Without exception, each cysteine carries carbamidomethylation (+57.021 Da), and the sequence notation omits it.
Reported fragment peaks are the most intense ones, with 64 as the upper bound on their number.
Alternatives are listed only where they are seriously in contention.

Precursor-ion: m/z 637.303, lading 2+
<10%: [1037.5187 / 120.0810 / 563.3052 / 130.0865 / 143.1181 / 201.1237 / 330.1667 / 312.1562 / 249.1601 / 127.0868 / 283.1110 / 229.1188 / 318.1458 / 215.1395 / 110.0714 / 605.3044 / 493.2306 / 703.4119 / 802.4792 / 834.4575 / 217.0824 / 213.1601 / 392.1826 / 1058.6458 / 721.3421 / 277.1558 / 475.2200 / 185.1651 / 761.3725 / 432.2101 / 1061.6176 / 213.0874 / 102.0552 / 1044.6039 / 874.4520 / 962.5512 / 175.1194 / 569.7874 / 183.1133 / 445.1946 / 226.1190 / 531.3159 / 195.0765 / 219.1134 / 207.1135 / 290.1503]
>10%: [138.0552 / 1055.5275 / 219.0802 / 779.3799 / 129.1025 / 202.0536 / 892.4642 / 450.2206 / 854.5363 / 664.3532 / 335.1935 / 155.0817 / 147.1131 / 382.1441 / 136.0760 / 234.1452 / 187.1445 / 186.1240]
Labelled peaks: y1 at 147.1131, y2 at 234.1452, y3 at 335.1935, y4 at 450.2206, y5 at 563.3052, y6 at 664.3532, y7 at 779.3799, y8 at 892.4642, y9 at 1055.5275, b2 at 219.0802, b3 at 382.1441, y1-18 at 129.1025, y1-17 at 130.0865, y4-18 at 432.2101, y7-18 at 761.3725, y8-18 at 874.4520, y9-18 at 1037.5187, b2-64 at 155.0817, b3-64 at 318.1458, prec-64(2+) at 605.3044, internal TI-28 at 187.1445, internal LD-28 at 201.1237, internal TI at 215.1395, internal DT at 217.0824, internal LD at 229.1188, internal YL-28 at 249.1601, internal YL at 277.1558, internal LDT-18 at 312.1562, internal LDT at 330.1667, internal YLD at 392.1826, internal DTID at 445.1946, internal YLDT at 493.2306, Imm-Y at 136.0760
Best hit: AM(ox)YLDTIDTSK [99%]
Matched intensity: 64% | Backbone bonds with an ion: 9 of 10 | Neutral mass: 1272.591 Da | Residues whose order the peaks leave open: A1-M2

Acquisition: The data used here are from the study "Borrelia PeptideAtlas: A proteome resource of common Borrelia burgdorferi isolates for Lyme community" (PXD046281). The sample analysed here came from Borreliella burgdorferi. Sample details: run type: fraction series; strain: B31-5A4; extract: total proteome, high pH reversed-phase fractionation; fraction: fraction 12.